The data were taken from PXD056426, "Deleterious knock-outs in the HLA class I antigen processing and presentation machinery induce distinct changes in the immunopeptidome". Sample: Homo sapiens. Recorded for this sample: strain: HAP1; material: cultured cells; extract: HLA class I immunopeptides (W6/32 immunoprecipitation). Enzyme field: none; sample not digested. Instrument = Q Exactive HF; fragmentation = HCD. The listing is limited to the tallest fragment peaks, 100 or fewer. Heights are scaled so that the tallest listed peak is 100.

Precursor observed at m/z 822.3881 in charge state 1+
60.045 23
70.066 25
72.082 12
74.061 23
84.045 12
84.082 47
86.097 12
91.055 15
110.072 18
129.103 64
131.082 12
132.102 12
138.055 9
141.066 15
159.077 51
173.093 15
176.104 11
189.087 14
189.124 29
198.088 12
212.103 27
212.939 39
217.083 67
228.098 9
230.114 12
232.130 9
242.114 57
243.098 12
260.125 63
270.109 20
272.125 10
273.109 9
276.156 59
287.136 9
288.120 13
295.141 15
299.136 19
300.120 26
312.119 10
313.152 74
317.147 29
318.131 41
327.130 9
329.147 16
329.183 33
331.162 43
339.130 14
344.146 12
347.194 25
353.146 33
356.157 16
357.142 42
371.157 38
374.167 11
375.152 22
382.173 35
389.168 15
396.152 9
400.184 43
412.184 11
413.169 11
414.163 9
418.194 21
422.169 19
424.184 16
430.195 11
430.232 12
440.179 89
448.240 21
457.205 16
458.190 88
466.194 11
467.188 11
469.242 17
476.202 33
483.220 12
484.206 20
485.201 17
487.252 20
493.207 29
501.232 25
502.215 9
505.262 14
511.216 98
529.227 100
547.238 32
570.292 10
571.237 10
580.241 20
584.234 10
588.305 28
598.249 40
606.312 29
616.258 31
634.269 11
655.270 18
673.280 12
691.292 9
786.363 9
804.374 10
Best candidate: SETGTASGL
Assignment confidence: firm
Runners-up: none in contention
Modified residues: none
Chemical formula: C32H55N9O16
Precursor error: +5.0 ppm
Intensity explained: 46%
Bonds covered: 7 of 8
Protein match: Transmembrane 7 superfamily member 3 (TM7SF3, Q9NS93)
Location: 89-97
Species: Homo sapiens
Measured neutral mass: 821.381 Da
Residues the ladder does not order: S1-E2
Matched peaks: 529.23 (b6-H2O), 458.19 (b5-H2O), 217.08 (b2), 260.13 (int. TGT), 276.16 (y3), 242.11 (int. TGT-H2O), 331.16 (int. TGTA), 357.14 (b4-H2O), 318.13 (b3), 476.20 (b5), 329.18 (y4-H2O), 547.24 (b6), 616.26 (b7-H2O), 317.15 (int. GTAS), 189.12 (y2), 606.31 (y7), 588.31 (y7-H2O), 212.10 (int. GTA-H2O), 347.19 (y4), 60.05 (a1), 74.06 (imm. T), 375.15 (b4), 448.24 (y5), 487.25 (y6-H2O), 270.11 (int. ETG-H2O), 389.17 (int. ETGT), 189.09 (a2), 505.26 (y6), 288.12 (int. ETG), 132.10 (y1), 430.23 (y5-H2O), 230.11 (int. GTA), 86.10 (imm. L/I), 673.28 (b8-H2O), 84.05 (imm. E-H2O), 634.27 (b7), 804.37 (precursor-H2O), 691.29 (b8)